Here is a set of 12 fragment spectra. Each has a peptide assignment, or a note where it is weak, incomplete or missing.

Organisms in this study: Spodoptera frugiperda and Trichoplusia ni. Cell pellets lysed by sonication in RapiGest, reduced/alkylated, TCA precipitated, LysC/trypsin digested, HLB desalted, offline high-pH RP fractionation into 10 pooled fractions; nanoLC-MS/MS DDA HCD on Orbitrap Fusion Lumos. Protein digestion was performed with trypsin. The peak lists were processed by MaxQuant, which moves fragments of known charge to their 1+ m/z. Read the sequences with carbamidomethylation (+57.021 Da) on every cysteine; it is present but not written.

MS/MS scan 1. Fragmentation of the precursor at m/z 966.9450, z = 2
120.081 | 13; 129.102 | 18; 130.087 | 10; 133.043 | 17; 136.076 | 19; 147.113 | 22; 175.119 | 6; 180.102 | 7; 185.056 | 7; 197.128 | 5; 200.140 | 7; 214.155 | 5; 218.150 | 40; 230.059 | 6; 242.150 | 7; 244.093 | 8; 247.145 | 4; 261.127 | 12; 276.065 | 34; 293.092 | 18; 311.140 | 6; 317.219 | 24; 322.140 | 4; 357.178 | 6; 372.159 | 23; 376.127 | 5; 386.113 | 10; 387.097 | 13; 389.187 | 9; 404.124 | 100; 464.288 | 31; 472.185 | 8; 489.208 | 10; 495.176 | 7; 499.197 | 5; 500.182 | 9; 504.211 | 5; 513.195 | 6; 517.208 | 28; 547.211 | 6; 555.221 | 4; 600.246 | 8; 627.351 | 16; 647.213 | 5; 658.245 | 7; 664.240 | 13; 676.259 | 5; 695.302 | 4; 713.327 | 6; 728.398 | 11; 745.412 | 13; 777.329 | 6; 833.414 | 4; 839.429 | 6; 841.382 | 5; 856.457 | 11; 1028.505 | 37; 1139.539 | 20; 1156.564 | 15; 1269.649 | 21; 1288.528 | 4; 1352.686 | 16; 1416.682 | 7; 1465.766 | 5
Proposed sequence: CDQLM(+15.99)LQGDQTYFVAK, 0.99
Monoisotopic mass: 1931.8757 Da
Precursor error: -0.1 ppm
Order not fixed by the main ion series: C1-D2, G8-D9
Peak assignments:
* 120.08 = imm(F)
* 129.10 = y(1)-H2O
* 130.09 = y(1)-NH3
* 133.04 = a(1)
* 136.08 = imm(Y)
* 147.11 = y(1)
* 200.14 = y(2)-H2O
* 214.16 = int(QL-CO)
* 218.15 = y(2)
* 242.15 = int(QL)
* 244.09 = int(DQ)
* 247.15 = int(FV)
* 261.13 = int(LM(+15.99))
* 276.07 = b(2)
* 311.14 = int(YF)
* 317.22 = y(3)
* 357.18 = int(DQL)
* 376.13 = a(3)
* 386.11 = b(3)-H2O
* 387.10 = b(3)-NH3
* 389.19 = int(QLM(+15.99))
* 404.12 = b(3)
* 464.29 = y(4)
* 499.20 = b(4)-H2O
* 500.18 = b(4)-NH3
* 504.21 = int(DQLM(+15.99))
* 517.21 = b(4)
* 600.25 = b(5)-CH4SO
* 627.35 = y(5)
* 647.21 = b(5)-NH3
* 664.24 = b(5)
* 713.33 = b(6)-CH4SO
* 728.40 = y(6)
* 777.33 = b(6)
* 839.43 = y(7)-NH3
* 841.38 = b(7)-CH4SO
* 856.46 = y(7)
* 1028.51 = y(9)
* 1139.54 = y(10)-NH3
* 1156.56 = y(10)
* 1269.65 = y(11)
* 1288.53 = b(11)-H2O
* 1352.69 = y(12)-CH4SO
* 1416.68 = y(12)
* 1465.77 = y(13)-CH4SO

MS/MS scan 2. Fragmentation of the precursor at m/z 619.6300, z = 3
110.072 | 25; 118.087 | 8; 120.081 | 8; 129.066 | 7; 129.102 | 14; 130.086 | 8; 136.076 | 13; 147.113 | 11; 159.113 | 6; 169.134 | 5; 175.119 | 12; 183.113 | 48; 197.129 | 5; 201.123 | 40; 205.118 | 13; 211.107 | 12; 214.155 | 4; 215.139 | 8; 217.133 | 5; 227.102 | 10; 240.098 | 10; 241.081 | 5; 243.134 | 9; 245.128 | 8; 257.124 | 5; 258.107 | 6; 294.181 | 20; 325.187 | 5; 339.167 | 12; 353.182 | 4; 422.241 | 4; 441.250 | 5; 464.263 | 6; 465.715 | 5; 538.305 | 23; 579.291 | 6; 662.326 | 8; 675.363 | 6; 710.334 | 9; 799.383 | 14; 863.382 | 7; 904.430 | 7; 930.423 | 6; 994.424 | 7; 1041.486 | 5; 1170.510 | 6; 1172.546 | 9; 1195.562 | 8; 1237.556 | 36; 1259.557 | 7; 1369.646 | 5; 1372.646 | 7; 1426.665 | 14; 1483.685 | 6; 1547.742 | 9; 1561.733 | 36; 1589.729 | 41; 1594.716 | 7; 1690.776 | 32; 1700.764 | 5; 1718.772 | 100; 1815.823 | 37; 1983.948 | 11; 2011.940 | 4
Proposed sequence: EVQQIM(+15.99)AHNDHPFFK, 0.98
Monoisotopic mass: 1855.8676 Da
Precursor error: +0.3 ppm
Order not fixed by the main ion series: E1-Q4, M6-A7, N9-D10
Peak assignments:
* 110.07 = imm(H)
* 120.08 = imm(F)
* 129.10 = y(1)-H2O
* 130.09 = y(1)-NH3
* 147.11 = y(1)
* 201.12 = a(2)
* 211.11 = b(2)-H2O
* 294.18 = y(2)
* 339.17 = b(3)-H2O
* 441.25 = y(3)
* 538.31 = y(4)
* 675.36 = y(5)
* 904.43 = y(7)
* 1041.49 = y(8)
* 1195.56 = y(10)-CH4SO
* 1259.56 = y(10)
* 1372.65 = y(11)
* 1483.69 = y(12)-NH3

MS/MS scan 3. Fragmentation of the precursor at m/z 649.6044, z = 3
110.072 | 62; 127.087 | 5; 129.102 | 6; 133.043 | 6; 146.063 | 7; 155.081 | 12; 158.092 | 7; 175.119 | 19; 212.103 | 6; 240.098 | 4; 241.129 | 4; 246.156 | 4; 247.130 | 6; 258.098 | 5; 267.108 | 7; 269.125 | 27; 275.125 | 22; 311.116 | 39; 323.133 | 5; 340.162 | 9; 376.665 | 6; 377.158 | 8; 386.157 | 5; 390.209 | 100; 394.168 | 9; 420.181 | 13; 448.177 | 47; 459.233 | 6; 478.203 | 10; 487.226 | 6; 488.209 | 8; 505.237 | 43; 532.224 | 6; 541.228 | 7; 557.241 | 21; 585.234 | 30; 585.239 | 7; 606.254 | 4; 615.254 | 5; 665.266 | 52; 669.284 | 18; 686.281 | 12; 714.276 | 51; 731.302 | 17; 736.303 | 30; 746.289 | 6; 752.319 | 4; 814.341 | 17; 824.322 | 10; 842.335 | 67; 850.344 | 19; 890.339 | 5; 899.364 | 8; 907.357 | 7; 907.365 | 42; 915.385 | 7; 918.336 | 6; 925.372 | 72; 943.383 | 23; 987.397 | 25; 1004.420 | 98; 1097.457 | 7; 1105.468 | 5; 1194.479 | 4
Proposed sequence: ACWGGSLANSMFCENSR, 0.90
Monoisotopic mass: 1945.7869 Da
Precursor error: +2.3 ppm
Order not fixed by the main ion series: A1-S10, M11-F12, E14-S16
Peak assignments:
* 133.04 = imm(C(cam))
* 158.09 = y(1)-NH3
* 175.12 = y(1)
* 487.23 = y(4)-H2O
* 488.21 = y(4)-NH3
* 505.24 = y(4)
* 665.27 = y(5)
* 925.37 = y(7)-H2O
* 943.38 = y(7)
* 987.40 = b(10)-NH3
* 1004.42 = b(10)

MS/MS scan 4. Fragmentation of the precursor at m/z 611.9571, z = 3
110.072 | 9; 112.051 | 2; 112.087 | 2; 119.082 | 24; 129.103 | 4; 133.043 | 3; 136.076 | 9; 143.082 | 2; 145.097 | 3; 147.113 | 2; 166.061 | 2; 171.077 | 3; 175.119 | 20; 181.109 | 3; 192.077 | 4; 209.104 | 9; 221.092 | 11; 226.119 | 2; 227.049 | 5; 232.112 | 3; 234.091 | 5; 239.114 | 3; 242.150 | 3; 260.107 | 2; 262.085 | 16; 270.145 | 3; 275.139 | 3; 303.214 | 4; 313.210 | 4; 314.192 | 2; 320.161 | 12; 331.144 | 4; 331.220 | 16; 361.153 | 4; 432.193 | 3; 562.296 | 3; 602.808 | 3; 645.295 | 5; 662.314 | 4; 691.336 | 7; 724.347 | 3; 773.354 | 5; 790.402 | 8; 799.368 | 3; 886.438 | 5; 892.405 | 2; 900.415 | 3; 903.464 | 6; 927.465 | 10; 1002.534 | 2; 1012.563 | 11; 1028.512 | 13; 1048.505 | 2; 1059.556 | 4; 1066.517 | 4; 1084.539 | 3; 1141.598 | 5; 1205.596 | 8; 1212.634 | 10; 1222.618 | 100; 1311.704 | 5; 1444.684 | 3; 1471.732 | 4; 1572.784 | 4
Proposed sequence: none found

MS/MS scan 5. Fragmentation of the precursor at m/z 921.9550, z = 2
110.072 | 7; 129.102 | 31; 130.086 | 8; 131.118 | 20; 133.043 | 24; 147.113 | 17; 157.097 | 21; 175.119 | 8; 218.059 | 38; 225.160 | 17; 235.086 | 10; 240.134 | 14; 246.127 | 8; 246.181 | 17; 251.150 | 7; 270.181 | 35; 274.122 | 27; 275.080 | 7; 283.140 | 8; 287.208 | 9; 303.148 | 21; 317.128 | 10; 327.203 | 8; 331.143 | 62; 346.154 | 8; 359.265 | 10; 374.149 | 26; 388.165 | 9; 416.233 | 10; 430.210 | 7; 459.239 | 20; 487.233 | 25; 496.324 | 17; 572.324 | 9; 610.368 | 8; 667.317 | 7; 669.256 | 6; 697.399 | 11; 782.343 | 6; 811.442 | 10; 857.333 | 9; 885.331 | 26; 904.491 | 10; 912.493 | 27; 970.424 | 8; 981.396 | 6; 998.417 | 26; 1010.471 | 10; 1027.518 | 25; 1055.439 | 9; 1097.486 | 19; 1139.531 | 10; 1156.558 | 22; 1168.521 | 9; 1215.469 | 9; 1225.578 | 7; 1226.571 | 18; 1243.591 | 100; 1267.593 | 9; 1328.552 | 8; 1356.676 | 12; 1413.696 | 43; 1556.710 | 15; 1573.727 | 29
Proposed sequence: GVICGISEDTNSNHIVK, 0.99
Monoisotopic mass: 1841.8942 Da
Precursor error: +0.7 ppm
Order not fixed by the main ion series: G1-V2
Peak assignments:
* 110.07 = imm(H)
* 129.10 = a(2)
* 130.09 = y(1)-NH3
* 133.04 = imm(C(cam))
* 147.11 = y(1)
* 157.10 = b(2)
* 218.06 = int(CG)
* 246.13 = int(IC-CO)
* 246.18 = y(2)
* 251.15 = int(HI)
* 270.18 = b(3)
* 274.12 = int(IC)
* 331.14 = int(ICG)
* 359.27 = y(3)
* 430.21 = b(4)
* 459.24 = a(5)
* 487.23 = b(5)
* 496.32 = y(4)
* 610.37 = y(5)
* 697.40 = y(6)
* 811.44 = y(7)
* 912.49 = y(8)
* 1027.52 = y(9)
* 1139.53 = y(10)-NH3
* 1156.56 = y(10)
* 1225.58 = y(11)-H2O
* 1226.57 = y(11)-NH3
* 1243.59 = y(11)
* 1356.68 = y(12)
* 1413.70 = y(13)
* 1556.71 = y(14)-NH3
* 1573.73 = y(14)

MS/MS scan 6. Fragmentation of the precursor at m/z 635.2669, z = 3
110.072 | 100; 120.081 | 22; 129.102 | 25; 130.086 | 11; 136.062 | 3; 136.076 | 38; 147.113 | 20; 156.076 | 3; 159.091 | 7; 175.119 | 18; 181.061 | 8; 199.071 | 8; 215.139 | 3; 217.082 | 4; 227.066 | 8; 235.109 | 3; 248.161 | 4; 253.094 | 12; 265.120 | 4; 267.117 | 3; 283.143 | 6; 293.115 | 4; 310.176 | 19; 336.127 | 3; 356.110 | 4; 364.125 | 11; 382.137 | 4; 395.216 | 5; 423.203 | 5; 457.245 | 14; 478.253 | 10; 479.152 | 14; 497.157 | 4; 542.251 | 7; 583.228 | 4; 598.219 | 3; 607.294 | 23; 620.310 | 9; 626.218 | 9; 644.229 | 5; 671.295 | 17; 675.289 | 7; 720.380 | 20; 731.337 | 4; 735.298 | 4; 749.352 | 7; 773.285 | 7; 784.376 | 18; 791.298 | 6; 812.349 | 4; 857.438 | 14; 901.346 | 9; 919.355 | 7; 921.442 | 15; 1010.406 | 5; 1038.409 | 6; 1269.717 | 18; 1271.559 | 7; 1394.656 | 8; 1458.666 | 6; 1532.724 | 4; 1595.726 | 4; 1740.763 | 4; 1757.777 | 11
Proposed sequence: EDHDFFQHLEM(+15.99)HM(+15.99)R, 0.99
Monoisotopic mass: 1902.7778 Da
Precursor error: +0.6 ppm
Order not fixed by the main ion series: E1-H3, H8-L9, E10-M13
Peak assignments:
* 110.07 = imm(H)
* 120.08 = imm(F)
* 175.12 = y(1)
* 217.08 = a(2)
* 227.07 = b(2)-H2O
* 364.13 = b(3)-H2O
* 382.14 = b(3)
* 395.22 = y(3)-CH4SO
* 423.20 = int(FFQ)
* 479.15 = b(4)-H2O
* 497.16 = b(4)
* 542.25 = y(4)-CH4SO
* 626.22 = b(5)-H2O
* 644.23 = b(5)
* 671.30 = y(5)-CH4SO
* 735.30 = y(5)
* 773.29 = b(6)-H2O
* 784.38 = y(6)-CH4SO
* 791.30 = b(6)
* 901.35 = b(7)-H2O
* 919.36 = b(7)
* 1038.41 = b(8)-H2O
* 1458.67 = y(11)-CH4SO

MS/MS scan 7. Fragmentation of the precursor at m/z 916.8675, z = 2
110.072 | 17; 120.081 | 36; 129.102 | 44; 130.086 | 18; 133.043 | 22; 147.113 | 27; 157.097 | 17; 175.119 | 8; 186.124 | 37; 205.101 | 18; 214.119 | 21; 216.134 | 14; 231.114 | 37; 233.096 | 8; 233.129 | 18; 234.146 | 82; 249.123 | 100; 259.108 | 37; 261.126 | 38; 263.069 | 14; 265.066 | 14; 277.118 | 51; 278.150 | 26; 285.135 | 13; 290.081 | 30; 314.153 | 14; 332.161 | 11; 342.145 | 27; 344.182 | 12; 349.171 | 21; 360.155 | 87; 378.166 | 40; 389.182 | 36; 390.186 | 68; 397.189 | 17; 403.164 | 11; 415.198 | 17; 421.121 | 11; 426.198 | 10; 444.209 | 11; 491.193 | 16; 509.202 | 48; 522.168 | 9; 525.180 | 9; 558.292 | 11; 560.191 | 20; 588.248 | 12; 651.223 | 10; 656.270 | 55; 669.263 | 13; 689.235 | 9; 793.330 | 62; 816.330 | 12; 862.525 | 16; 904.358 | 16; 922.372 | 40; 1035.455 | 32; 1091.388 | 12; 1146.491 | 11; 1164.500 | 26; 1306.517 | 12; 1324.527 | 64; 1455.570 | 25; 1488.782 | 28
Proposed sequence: EFTMCEIEHFCDSK, 0.99
Monoisotopic mass: 1831.7215 Da
Precursor error: -0.6 ppm
Order not fixed by the main ion series: E1-F2
Peak assignments:
* 110.07 = imm(H)
* 120.08 = imm(F)
* 129.10 = y(1)-H2O
* 130.09 = y(1)-NH3
* 133.04 = imm(C(cam))
* 147.11 = y(1)
* 205.10 = int(TM-CO)
* 216.13 = y(2)-H2O
* 233.10 = int(TM)
* 234.15 = y(2)
* 249.12 = a(2)
* 259.11 = b(2)-H2O
* 277.12 = b(2)
* 285.14 = int(HF)
* 290.08 = int(CE)
* 349.17 = y(3)
* 360.16 = b(3)-H2O
* 378.17 = b(3)
* 403.16 = int(CEI)
* 421.12 = int(MCE)
* 491.19 = b(4)-H2O
* 509.20 = b(4)
* 522.17 = int(TMCE)
* 560.19 = int(HFCD)
* 651.22 = b(5)-H2O
* 656.27 = y(5)
* 793.33 = y(6)
* 904.36 = y(7)-H2O
* 922.37 = y(7)
* 1035.46 = y(8)
* 1146.49 = y(9)-H2O
* 1164.50 = y(9)
* 1306.52 = b(10)-H2O
* 1324.53 = b(10)
* 1455.57 = y(11)

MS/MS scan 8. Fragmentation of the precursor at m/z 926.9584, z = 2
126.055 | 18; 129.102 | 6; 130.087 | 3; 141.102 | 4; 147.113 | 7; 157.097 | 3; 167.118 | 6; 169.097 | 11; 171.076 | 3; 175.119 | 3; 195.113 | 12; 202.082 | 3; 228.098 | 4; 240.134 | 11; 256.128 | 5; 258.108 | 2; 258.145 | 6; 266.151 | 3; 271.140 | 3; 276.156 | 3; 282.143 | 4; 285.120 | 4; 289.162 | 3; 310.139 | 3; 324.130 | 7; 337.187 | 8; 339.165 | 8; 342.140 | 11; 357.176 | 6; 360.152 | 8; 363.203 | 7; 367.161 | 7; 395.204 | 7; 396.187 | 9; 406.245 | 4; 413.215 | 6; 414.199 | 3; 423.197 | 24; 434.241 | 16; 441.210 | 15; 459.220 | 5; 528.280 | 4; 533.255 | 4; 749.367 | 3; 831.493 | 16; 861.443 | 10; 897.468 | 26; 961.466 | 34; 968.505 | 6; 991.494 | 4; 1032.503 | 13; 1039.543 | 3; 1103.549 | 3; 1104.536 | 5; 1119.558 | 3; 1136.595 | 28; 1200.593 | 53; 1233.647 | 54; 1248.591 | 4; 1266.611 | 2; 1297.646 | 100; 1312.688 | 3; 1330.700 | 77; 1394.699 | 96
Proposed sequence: GGSTGVPPPAAPAM(+15.99)IEQEK, 0.99
Monoisotopic mass: 1851.9037 Da
Precursor error: -0.8 ppm
Order not fixed by the main ion series: G1-S3, T4-G5, P12-I15, E16-Q17
Peak assignments:
* 129.10 = y(1)-H2O
* 130.09 = y(1)-NH3
* 141.10 = int(PA-CO)
* 147.11 = y(1)
* 157.10 = int(GV)
* 167.12 = int(PP-CO)
* 169.10 = int(PA)
* 195.11 = int(PP)
* 202.08 = b(3)
* 240.13 = int(PAA)
* 258.11 = int(EQ)
* 258.15 = y(2)-H2O
* 266.15 = int(PPA)
* 276.16 = y(2)
* 285.12 = b(4)-H2O
* 337.19 = int(PPAA)
* 342.14 = b(5)-H2O
* 360.15 = b(5)
* 363.20 = int(PPPA)
* 434.24 = int(PPPAA)
* 441.21 = b(6)-H2O
* 459.22 = b(6)
* 533.26 = y(4)
* 897.47 = y(8)-CH4SO
* 961.47 = y(8)
* 968.51 = y(9)-CH4SO
* 1032.50 = y(9)
* 1039.54 = y(10)-CH4SO
* 1103.55 = y(10)
* 1136.60 = y(11)-CH4SO
* 1200.59 = y(11)
* 1233.65 = y(12)-CH4SO
* 1297.65 = y(12)
* 1330.70 = y(13)-CH4SO
* 1394.70 = y(13)

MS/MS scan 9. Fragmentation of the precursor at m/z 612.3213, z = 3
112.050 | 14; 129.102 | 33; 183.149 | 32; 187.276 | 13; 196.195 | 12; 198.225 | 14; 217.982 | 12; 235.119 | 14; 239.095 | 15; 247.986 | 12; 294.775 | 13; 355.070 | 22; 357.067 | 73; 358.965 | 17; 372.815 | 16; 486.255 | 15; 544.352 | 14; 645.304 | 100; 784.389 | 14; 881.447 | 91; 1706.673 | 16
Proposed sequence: KPSANM(+15.99)PIVPHKEENK, 0.60
Peak assignments:
* 129.10 = y(1)-H2O
* 645.30 = b(6)
* 784.39 = y(6)
* 881.45 = y(7)

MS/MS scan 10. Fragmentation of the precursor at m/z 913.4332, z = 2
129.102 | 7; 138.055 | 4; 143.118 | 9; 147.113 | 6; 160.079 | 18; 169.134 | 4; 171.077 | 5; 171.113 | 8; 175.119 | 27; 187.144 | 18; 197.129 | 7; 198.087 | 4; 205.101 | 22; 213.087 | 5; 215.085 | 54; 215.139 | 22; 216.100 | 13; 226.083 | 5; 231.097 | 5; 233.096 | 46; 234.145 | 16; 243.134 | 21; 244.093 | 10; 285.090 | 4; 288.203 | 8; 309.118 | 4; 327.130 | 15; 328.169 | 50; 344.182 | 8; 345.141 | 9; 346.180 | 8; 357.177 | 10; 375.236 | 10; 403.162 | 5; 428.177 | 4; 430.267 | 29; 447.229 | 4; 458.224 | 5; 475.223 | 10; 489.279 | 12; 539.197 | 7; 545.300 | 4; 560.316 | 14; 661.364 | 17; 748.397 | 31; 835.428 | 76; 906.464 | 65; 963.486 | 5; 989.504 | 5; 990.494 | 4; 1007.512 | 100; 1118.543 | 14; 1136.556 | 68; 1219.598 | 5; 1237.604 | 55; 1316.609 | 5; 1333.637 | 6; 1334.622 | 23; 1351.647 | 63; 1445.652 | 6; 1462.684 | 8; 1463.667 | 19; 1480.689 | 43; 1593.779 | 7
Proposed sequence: MTIENTETASSTANSLR, 0.99
Monoisotopic mass: 1824.8524 Da
Precursor error: -0.3 ppm
Order not fixed by the main ion series: M1-T2
Peak assignments:
* 175.12 = y(1)
* 187.14 = int(TI-CO)
* 197.13 = int(TI-H2O)
* 198.09 = int(NT-H2O)
* 205.10 = a(2)
* 213.09 = int(TE-H2O)
* 215.09 = b(2)-H2O
* 215.14 = int(TI)
* 216.10 = int(NT)
* 226.08 = int(EN-H2O)
* 231.10 = int(TE)
* 233.10 = b(2)
* 243.13 = int(IE)
* 244.09 = int(EN)
* 288.20 = y(2)
* 327.13 = int(ENT-H2O)
* 328.17 = b(3)-H2O
* 344.18 = int(TIE)
* 345.14 = int(ENT)
* 346.18 = b(3)
* 357.18 = int(IEN)
* 375.24 = y(3)
* 447.23 = a(4)
* 458.22 = int(TIEN)
* 475.22 = b(4)
* 489.28 = y(4)
* 560.32 = y(5)
* 661.36 = y(6)
* 748.40 = y(7)
* 835.43 = y(8)
* 906.46 = y(9)
* 989.50 = y(10)-H2O
* 990.49 = y(10)-NH3
* 1007.51 = y(10)
* 1118.54 = y(11)-H2O
* 1136.56 = y(11)
* 1219.60 = y(12)-H2O
* 1237.60 = y(12)
* 1333.64 = y(13)-H2O
* 1334.62 = y(13)-NH3
* 1351.65 = y(13)
* 1462.68 = y(14)-H2O
* 1463.67 = y(14)-NH3
* 1480.69 = y(14)
* 1593.78 = y(15)

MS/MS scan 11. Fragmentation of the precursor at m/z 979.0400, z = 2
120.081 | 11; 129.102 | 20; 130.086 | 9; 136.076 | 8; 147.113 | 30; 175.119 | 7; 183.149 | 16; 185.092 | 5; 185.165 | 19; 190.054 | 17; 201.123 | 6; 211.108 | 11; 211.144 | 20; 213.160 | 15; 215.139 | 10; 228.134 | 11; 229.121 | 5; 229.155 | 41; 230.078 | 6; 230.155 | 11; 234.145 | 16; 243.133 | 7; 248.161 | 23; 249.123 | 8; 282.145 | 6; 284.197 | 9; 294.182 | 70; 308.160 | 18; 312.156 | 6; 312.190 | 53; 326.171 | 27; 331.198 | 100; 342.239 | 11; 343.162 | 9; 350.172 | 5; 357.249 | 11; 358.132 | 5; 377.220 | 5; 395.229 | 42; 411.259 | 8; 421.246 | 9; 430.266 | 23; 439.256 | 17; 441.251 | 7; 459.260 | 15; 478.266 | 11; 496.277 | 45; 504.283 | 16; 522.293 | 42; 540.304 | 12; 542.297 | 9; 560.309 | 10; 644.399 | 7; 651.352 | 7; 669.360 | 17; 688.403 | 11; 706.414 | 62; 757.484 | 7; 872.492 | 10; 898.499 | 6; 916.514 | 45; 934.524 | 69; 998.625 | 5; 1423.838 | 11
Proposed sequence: VLNDQELM(+15.99)AAVLTLVPSK, 0.90
Monoisotopic mass: 1956.0602 Da
Precursor error: +2.7 ppm
Order not fixed by the main ion series: V1-L2, N3-M8, A9-V11, T13-L14
Peak assignments:
* 129.10 = y(1)-H2O
* 130.09 = y(1)-NH3
* 147.11 = y(1)
* 185.17 = a(2)
* 213.16 = b(2)
* 234.15 = y(2)
* 331.20 = y(3)
* 430.27 = y(4)
* 644.40 = y(6)
* 757.48 = y(7)
* 998.63 = y(10)

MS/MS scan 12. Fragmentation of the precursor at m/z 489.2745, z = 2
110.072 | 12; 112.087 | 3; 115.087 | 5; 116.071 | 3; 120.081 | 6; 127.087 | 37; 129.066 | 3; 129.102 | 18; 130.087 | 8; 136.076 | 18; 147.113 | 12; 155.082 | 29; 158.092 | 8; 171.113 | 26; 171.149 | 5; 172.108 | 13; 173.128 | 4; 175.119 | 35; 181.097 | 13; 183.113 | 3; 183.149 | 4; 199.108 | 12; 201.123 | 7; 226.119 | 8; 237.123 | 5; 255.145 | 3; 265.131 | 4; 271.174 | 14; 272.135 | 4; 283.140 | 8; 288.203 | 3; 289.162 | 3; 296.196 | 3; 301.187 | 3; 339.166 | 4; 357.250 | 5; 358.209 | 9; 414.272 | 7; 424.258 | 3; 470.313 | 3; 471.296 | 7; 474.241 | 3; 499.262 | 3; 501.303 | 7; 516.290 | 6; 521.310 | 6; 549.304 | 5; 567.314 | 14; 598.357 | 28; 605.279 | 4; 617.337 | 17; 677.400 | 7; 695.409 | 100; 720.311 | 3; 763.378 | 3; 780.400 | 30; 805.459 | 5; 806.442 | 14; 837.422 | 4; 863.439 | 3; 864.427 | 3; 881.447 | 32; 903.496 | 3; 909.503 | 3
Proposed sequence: GPQPPSGPIK, 0.99
Monoisotopic mass: 976.5342 Da
Precursor error: +0.3 ppm
Order not fixed by the main ion series: G1-P2, P8-I9
Peak assignments:
* 127.09 = a(2)
* 129.10 = y(1)-H2O
* 130.09 = y(1)-NH3
* 147.11 = y(1)
* 155.08 = b(2)
* 226.12 = int(PQ)
* 255.15 = a(3)
* 265.13 = b(3)-H2O
* 283.14 = b(3)
* 339.17 = int(PPSG)
* 357.25 = y(3)
* 414.27 = y(4)
* 501.30 = y(5)
* 549.30 = int(PPSGPI)
* 598.36 = y(6)
* 677.40 = y(7)-H2O
* 695.41 = y(7)
* 805.46 = y(8)-H2O
* 806.44 = y(8)-NH3
* 903.50 = y(9)-NH3